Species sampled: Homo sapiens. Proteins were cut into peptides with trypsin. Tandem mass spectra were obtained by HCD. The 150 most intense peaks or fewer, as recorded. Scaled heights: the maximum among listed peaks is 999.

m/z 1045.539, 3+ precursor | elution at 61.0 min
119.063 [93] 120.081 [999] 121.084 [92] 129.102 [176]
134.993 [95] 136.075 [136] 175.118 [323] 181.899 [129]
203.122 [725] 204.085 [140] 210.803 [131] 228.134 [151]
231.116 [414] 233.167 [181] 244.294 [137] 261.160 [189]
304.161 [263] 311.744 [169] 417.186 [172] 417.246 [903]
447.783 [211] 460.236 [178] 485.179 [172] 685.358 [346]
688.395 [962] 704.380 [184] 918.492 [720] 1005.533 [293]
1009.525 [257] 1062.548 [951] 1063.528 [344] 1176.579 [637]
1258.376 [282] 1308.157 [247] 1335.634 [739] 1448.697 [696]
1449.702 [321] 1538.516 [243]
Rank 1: MVLDAVTLNNLEIFLNGTNGSTEGTLLER
Match confidence: 90%
PTMs: none | Formula: C135H224N36O47S | Theoretical neutral mass: 3133.5965 Da | Explained intensity: 66% | Bonds covered: 10 of 28
Fragment assignments:
mz,ion
175.118,y1
304.161,y2
417.246,y3
688.395,y6
918.492,y8
1005.533,y9
1062.548,y10
1176.579,y11
1448.697,y14
231.116,b2
203.122,a2
228.134,int LN
233.167,int IF-28
261.160,int IF
120.081,F immonium
121.084,F immonium M+1
1449.702,y14 M+1